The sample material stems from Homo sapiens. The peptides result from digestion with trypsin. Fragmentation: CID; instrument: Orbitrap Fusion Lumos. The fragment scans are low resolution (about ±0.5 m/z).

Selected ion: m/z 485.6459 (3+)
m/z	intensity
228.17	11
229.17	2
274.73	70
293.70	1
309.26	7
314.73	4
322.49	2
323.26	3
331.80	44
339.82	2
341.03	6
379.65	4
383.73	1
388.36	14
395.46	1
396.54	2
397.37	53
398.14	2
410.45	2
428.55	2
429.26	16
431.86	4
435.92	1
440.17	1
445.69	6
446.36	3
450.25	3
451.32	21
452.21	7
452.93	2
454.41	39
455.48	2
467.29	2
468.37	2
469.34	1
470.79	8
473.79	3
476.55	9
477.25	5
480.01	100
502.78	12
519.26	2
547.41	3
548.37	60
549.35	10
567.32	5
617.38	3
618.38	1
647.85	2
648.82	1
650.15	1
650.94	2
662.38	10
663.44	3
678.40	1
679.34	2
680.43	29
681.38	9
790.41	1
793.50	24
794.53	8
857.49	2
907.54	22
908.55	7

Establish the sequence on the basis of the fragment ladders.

Precursor (3+) at m/z 485.6459: neutral mass 1453.916 Da.

y series, C-terminal end first, starting from the mass of water plus a proton (19.018):
y1 451.32: +432.30 = K(+304.21)
y2 548.37: +97.05 = P
y3 662.38: +114.01 = N
Subtract the last y ion from the whole peptide (MH+): 792.54 = an unread stretch

The b-ion series, read from the N-terminus, with a start of 1.007 (one proton):
b1 468.37: +467.36 = Y with the terminal +304.21
b2 567.32: +98.95 = V
b3 680.43: +113.11 = L/I
b4 793.50: +113.07 = L/I
b5 907.54: +114.04 = N
From the last b ion up to MH+ less water: 529.37 = perhaps K(+304.21) + P (order unknown)

Spectrum assigned to (+304.21)-YVLLNPK(+304.21) (calc. 1453.915 Da). These steps cannot tell L from I.

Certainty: firm
Labelled peaks: y2++ at 274.73; y3++ at 331.80; y4++ or b4-H2O++ at 388.36; b4++ at 397.37; y1 at 451.32; y1 M+1 at 452.21; b5++ at 454.41; b1 at 468.37; precursor-H2O+++ at 480.01; b6++ at 502.78; y2 at 548.37; b2 at 567.32; y3 at 662.38; y3 M+1 at 663.44; b3 at 680.43; b3 M+1 at 681.38; b4 at 793.50; b4 M+1 at 794.53; b5 at 907.54; b5 M+1 at 908.55